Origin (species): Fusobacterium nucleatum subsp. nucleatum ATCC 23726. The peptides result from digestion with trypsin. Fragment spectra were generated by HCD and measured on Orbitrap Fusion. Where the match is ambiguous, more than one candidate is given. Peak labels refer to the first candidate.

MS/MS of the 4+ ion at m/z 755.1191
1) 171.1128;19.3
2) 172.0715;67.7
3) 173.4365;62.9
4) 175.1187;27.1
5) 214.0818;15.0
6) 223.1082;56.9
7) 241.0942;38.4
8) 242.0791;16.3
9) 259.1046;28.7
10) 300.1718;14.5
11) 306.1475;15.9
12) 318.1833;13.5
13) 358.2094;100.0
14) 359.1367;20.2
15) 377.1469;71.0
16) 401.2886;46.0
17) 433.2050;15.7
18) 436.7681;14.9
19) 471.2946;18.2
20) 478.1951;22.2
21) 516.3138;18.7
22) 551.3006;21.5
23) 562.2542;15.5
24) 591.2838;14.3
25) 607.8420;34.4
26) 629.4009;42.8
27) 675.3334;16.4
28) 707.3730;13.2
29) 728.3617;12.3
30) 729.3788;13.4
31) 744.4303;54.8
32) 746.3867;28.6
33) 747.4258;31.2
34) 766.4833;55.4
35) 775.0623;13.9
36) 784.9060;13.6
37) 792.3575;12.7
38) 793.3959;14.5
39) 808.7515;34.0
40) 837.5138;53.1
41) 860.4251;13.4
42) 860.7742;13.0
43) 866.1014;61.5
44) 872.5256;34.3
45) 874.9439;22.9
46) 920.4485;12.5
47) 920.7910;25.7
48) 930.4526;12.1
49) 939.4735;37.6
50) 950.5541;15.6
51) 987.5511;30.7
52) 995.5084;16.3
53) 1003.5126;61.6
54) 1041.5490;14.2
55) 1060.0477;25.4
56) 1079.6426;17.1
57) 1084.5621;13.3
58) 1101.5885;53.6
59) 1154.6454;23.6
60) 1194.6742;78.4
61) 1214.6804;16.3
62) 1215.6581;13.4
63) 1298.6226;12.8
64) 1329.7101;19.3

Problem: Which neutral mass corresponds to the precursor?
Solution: Using (m/z − 1.00728) × 4, the mass is 3016.447 Da.

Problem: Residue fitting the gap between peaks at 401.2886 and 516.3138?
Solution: Gap of 115.0252 observed, consistent with residue mass 115.0269 for aspartate (D).

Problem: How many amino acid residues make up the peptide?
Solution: It contains 26 residues.

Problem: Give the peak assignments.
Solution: 175.12 [y1 +R], 401.29 [y3 +II], 516.31 [y4 +D], 629.40 [y5 +L], 744.43 [y6 +D], 872.53 [y7 +K], 436.77 [y7 2+], 987.55 [y8 +D], 1101.59 [y9 +N], 551.30 [y9 2+], 1214.68 [y10 +L], 607.84 [y10 2+], 1329.71 [y11 +D], 729.38 [y12 2+ +Q], 874.94 [y14 2+ +YQ], 939.47 [y15 2+ +E], 1003.51 [y16 2+ +K], 1060.05 [y17 2+ +I], 775.06 [y19 3+ +GF], 808.75 [y20 3+ +T], 1298.62 [y22 2+ +GD], 866.10 [y22 3+], 920.45 [y23 3+ +Y], 172.07 [b2 +GN], 259.10 [b3 +S], 1084.56 [y9-NH3], 784.91 [y13-NH3 2+], 930.45 [y15-H2O 2+], 241.09 [b3-H2O], 242.08 [b3-NH3], 562.25 [b11-NH3 2+], 306.15 [internal TGF], 318.18 [internal GFI], 920.79 [y23 3+ iso1]

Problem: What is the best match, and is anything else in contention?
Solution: GNSYGDTGFIKEYQQDLNDKDLDIIR (99%)

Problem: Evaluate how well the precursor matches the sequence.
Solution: The m/z calculates to 755.1176, so the error is +1.9 ppm.

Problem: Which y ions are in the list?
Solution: y1, y3, y4, y5, y6, y7, y8, y9, y10, y11, y12, y14, y15, y16, y17, y19, y20, y22 and y23.